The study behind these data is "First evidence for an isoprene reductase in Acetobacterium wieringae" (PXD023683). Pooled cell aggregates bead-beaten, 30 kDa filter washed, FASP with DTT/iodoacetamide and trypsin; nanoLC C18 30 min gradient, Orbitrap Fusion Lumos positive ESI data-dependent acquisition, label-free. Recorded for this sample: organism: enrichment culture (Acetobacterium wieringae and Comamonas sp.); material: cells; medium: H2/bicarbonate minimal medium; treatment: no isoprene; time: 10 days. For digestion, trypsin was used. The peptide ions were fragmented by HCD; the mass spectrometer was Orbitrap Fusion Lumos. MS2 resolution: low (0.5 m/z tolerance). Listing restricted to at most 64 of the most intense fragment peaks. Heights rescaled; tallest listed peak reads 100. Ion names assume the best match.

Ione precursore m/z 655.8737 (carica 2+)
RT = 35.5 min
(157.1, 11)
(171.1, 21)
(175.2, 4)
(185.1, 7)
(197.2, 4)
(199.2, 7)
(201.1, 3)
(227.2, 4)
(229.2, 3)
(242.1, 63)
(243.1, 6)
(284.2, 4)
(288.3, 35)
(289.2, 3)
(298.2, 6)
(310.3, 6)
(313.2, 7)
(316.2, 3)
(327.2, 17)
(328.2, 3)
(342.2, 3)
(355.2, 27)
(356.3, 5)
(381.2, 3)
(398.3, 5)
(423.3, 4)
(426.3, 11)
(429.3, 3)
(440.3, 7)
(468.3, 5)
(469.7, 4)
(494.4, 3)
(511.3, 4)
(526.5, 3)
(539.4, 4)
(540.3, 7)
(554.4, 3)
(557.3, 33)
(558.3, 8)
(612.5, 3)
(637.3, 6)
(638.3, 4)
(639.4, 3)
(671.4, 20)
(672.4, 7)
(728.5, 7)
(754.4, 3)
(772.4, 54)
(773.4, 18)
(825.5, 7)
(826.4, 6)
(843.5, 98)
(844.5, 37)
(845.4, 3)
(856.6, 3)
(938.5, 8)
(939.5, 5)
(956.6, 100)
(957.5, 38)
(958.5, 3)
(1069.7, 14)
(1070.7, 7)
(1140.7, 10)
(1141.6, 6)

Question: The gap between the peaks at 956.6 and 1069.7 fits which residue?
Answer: Gap 113.1: leucine or isoleucine (L/I), residue mass 113.1.

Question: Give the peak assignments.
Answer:
| m/z | ion |
|---|---|
| 157.1 | y1-H2O |
| 171.1 | b2 |
| 175.2 | y1 |
| 242.1 | b3 |
| 288.3 | y2 |
| 327.2 | a4 |
| 355.2 | b4 |
| 356.3 | b4 isotope |
| 440.3 | a5 |
| 468.3 | b5 |
| 539.4 | b6 |
| 540.3 | y5-NH3 |
| 557.3 | y5 |
| 558.3 | y5 isotope |
| 671.4 | y6 |
| 672.4 | y6 isotope |
| 772.4 | y7 |
| 773.4 | y7 isotope |
| 825.5 | y8-H2O |
| 843.5 | y8 |
| 844.5 | y8 isotope |
| 938.5 | y9-H2O |
| 956.6 | y9 |
| 957.5 | y9 isotope |
| 1069.7 | y10 |
| 1070.7 | y10 isotope |
| 1140.7 | y11 |
| 1141.6 | y11 isotope |

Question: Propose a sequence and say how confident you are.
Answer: {"GIAILATNPGDLR": 0.99}

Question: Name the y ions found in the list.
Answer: y1, y2, y5, y6, y7, y8, y9, y10 and y11.